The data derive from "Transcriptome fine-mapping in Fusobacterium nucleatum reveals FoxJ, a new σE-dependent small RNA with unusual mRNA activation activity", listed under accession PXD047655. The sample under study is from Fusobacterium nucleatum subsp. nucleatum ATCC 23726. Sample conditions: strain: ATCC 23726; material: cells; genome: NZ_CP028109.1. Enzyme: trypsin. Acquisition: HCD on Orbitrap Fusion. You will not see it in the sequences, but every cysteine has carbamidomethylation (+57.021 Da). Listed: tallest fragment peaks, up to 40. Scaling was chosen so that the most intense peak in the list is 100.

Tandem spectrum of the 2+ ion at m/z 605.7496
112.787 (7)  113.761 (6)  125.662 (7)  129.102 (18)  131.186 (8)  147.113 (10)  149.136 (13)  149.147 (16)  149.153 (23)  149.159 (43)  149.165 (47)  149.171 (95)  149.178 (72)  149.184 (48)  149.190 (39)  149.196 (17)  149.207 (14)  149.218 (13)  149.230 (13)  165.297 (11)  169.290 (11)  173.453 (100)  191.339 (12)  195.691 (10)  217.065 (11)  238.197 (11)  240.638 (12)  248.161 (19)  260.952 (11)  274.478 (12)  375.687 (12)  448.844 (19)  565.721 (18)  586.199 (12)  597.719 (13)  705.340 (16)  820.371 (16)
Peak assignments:
mz,ion
147.113,y1+ +K
248.161,y2+ +T
705.340,y6+
820.371,y7+ +D
129.102,y1-H2O+
Sequence: M[+15.9949]NEDDNEVTK (strong, 90%)
Elemental formula: C46H75N13O23S
Mass error: +2.2 ppm
Matched intensity: 9%
From protein: DUF5105 domain-containing protein (HMPREF0397_0337, D5RAV2)
Order not fixed by the main ion series: M1-E3, D5-V8